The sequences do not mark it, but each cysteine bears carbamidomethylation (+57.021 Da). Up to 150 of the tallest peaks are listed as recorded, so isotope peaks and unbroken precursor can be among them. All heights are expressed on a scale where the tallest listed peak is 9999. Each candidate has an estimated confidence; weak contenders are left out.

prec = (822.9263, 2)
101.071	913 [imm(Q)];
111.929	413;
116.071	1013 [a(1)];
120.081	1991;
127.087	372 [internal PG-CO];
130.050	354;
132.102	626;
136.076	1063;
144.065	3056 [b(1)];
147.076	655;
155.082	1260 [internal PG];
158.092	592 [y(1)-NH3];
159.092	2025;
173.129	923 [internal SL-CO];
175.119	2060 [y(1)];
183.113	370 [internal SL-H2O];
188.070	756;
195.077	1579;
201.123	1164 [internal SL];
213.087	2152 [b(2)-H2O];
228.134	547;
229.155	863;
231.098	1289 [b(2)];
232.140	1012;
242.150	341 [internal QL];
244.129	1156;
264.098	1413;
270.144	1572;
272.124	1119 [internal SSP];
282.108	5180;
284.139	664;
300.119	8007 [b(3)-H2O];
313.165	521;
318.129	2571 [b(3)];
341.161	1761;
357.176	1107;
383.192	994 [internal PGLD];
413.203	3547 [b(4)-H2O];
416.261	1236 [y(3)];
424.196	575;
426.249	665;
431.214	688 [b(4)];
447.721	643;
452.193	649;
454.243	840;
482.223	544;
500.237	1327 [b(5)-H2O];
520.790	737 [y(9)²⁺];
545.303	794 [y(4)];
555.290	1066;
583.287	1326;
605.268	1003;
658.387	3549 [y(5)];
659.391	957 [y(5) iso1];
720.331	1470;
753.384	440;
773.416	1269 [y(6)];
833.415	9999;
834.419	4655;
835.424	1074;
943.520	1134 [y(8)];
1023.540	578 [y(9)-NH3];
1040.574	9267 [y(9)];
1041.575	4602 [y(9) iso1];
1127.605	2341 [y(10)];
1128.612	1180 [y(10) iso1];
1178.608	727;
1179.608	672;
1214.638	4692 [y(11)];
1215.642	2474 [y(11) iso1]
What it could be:
#1 (+42.01)-TSSLSSPGLDLEQLR (prob. 0.99)
Chemical formula: C69H117N19O27
Calculated monoisotopic mass: 1643.8366 Da
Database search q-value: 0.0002
Protein: GUN4-like domain-containing protein (Synpcc7942_1883, Q31M06)
Residues: 2-16
Observed mass: 1643.838 Da
Stretches of unproven order: G8-L9, Q13-L14

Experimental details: Organism: Synechococcus elongatus PCC 7942 = FACHB-805. Sample details: strain: PCC 7942; material: isolated thylakoid membranes; genotype: wild type; medium: BG11; treatment: growth light (40 µmol photons m-2 s-1); time: 14 days. Protein cleavage by trypsin. Mass spectrometer used: Q Exactive.